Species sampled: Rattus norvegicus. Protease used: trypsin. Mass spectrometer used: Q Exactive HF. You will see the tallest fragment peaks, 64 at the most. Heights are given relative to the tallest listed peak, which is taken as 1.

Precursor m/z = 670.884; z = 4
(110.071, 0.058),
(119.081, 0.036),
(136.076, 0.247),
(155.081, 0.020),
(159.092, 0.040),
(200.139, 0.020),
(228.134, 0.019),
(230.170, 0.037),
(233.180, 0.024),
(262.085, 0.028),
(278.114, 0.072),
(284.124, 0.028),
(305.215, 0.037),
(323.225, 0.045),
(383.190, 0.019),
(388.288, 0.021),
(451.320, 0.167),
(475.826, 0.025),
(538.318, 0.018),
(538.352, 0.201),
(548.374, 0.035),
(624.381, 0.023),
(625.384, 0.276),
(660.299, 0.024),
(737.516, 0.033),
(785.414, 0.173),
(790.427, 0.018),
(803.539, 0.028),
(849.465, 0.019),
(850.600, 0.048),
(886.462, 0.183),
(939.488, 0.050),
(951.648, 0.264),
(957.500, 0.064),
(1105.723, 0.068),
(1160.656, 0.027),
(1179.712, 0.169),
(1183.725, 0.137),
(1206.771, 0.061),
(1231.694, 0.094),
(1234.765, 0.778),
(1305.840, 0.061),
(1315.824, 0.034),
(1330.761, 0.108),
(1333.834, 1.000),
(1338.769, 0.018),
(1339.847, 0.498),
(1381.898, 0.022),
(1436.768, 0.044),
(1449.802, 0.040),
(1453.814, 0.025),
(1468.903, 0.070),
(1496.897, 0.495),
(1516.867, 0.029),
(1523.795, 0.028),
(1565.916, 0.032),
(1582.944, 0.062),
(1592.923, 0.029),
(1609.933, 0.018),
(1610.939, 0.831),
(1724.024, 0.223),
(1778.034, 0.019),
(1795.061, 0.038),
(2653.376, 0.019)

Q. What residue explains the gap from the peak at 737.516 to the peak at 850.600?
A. Observed difference: 113.084. Matching residue: leucine or isoleucine (L/I). Residue mass: 113.084.

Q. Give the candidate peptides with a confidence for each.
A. [TMTpro]-K[TMTpro]LTPGEVYNLATC[Carbamidomethyl]SSK[TMTpro]
How sure: 99%

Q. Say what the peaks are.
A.
b7	1333.834
b9	1610.939
b6	1234.765
b8	1496.897
y3	625.384
b3	951.648
immonium Y	136.076
b10	1724.024
y2	538.352
y5	886.462
y4	785.414
y1	451.320
YN internal	278.114
a8	1468.903
b5	1105.723
y6	957.500
a9	1582.944
a6	1206.771
a7	1305.840
y6-H2O	939.488
b2	850.600
b11	1795.061
intact tag	305.215
b7-H2O	1315.824
b1	737.516
b9-H2O	1592.923
TC[Carbamidomethyl] internal	262.085
PGE internal	284.124
PGEVYN internal	660.299
PG internal	155.081
NL-CO internal	200.139
NL internal	228.134
PGEV internal	383.190
b11-NH3	1778.034

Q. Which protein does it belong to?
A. Neuronal pentraxin-1 (Nptx1, P47971), residues 385 to 400.

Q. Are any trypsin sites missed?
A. missed=1; after K1.

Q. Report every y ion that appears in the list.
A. y1, y2, y3, y4, y5 and y6.